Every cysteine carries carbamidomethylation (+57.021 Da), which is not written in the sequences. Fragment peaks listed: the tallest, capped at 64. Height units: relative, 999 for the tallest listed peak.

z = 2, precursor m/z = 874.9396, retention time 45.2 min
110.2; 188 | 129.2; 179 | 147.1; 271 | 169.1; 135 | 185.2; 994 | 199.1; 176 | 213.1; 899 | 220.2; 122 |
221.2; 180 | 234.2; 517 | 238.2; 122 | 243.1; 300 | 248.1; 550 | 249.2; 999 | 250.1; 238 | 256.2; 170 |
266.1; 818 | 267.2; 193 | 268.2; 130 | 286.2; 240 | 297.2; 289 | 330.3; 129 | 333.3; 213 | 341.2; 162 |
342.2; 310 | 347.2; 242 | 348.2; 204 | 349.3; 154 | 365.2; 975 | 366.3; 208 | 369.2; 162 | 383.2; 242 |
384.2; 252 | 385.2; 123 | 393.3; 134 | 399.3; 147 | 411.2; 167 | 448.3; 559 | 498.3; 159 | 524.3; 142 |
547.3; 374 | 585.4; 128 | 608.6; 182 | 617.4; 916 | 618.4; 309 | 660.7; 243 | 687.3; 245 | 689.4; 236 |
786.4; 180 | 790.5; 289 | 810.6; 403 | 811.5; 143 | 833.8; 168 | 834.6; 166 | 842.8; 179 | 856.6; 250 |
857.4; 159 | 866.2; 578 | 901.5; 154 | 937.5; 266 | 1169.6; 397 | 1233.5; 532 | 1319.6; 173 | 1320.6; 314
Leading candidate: VLESSPAQM(ox)TAAVDVSK (confidence 0.99)
Modified residues: oxidation on M9; Matched intensity: 42%; Bonds covered: 13 of 16; Order not shown by the fragments: V1-L2, P6-Q8
Matched peaks:
110.2; 188 <?> | 129.2; 179 <y1-H2O> | 147.1; 271 <y1> | 169.1; 135 <?> | 185.2; 994 <a2> | 199.1; 176 <?> | 213.1; 899 <b2> | 220.2; 122 <?> |
221.2; 180 <?> | 234.2; 517 <y2> | 238.2; 122 <?> | 243.1; 300 <?> | 248.1; 550 <?> | 249.2; 999 <?> | 250.1; 238 <?> | 256.2; 170 <?> |
266.1; 818 <?> | 267.2; 193 <?> | 268.2; 130 <?> | 286.2; 240 <?> | 297.2; 289 <?> | 330.3; 129 <?> | 333.3; 213 <y3> | 341.2; 162 <?> |
342.2; 310 <b3> | 347.2; 242 <?> | 348.2; 204 <?> | 349.3; 154 <?> | 365.2; 975 <?> | 366.3; 208 <?> | 369.2; 162 <?> | 383.2; 242 <?> |
384.2; 252 <?> | 385.2; 123 <?> | 393.3; 134 <?> | 399.3; 147 <?> | 411.2; 167 <b4-H2O> | 448.3; 559 <y4> | 498.3; 159 <b5-H2O> | 524.3; 142 <?> |
547.3; 374 <y5> | 585.4; 128 <a6> | 608.6; 182 <?> | 617.4; 916 <y12++> | 618.4; 309 <y6> | 660.7; 243 <?> | 687.3; 245 <?> | 689.4; 236 <y7> |
786.4; 180 <?> | 790.5; 289 <y8> | 810.6; 403 <?> | 811.5; 143 <?> | 833.8; 168 <?> | 834.6; 166 <?> | 842.8; 179 <?> | 856.6; 250 <?> |
857.4; 159 <?> | 866.2; 578 <prec-H2O++> | 901.5; 154 <?> | 937.5; 266 <y9> | 1169.6; 397 <?> | 1233.5; 532 <y12> | 1319.6; 173 <?> | 1320.6; 314 <y13>

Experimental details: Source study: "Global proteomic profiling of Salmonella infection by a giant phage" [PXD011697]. Sample details: organism: Salmonella enterica serovar Typhimurium; material: cells; medium: M9CA medium with glucose. The peptides come from proteins digested with trypsin. Data were collected on Orbitrap Fusion Lumos. Fragment m/z values are accurate only to about 0.5.